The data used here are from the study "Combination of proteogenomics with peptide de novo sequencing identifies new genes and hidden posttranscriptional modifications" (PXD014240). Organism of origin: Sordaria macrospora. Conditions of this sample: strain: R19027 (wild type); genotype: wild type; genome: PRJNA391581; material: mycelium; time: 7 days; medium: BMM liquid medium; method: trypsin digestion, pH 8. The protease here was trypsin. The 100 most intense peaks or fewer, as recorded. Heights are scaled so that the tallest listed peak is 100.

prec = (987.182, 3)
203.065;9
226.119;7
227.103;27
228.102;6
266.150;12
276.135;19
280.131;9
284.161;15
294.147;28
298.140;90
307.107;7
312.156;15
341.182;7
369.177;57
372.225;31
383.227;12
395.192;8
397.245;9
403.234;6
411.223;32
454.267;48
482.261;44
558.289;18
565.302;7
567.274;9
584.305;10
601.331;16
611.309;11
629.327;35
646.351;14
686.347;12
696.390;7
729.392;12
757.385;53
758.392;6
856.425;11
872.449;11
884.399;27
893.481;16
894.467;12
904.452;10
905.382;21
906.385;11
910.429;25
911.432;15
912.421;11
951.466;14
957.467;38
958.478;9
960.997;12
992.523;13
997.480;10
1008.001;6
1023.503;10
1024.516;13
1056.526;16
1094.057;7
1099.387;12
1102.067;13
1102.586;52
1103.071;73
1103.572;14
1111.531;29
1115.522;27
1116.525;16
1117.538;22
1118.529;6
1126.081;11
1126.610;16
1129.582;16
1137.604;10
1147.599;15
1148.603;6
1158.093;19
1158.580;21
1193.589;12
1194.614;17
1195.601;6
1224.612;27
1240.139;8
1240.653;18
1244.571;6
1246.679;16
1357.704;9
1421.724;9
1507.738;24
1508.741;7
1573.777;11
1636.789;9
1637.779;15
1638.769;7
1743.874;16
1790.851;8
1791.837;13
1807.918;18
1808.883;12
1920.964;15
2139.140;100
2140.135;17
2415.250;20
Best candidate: APEALFQPSVLGLESGGIHVTTFNSIM[Oxidation]K - high
Modifications: oxidation on M27
Theoretical neutral mass: 2958.5161 Da
Measured neutral mass: 2958.524 Da
Stretches of unproven order: A1-E3, P8-L13, S15-I18, F23-I26, M27-K28
Annotation: 266.15 int. PSV-H2O | 276.14 y2-H2O | 280.13 b3-H2O | 284.16 int. PSV | 294.15 y2 | 298.14 b3 | 341.18 a4 | 369.18 b4 | 397.25 int. PSVL | 411.22 int. PEAL | 454.27 a5 | 482.26 b5 | 558.29 int. PEALF | 601.33 a6 | 611.31 b6-H2O | 629.33 b6 | 686.35 int. PEALFQ | 729.39 a7 | 757.39 b7 | 758.39 b7 isotope | 856.43 y7 | 957.47 y8 | 958.48 y8 isotope | 1023.50 b10-NH3 | 1056.53 y9 | 1094.06 b22-H2O++ | 1102.07 y21++ | 1103.07 b22++ | 1103.57 b22++ isotope | 1193.59 y10 | 1224.61 b24-H2O++ | 1507.74 y14 | 1508.74 y14 isotope | 1636.79 y15 | 1637.78 y15 isotope | 1638.77 y15 2nd isotope | 2139.14 y21-CH4SO | 2140.14 y21-CH4SO isotope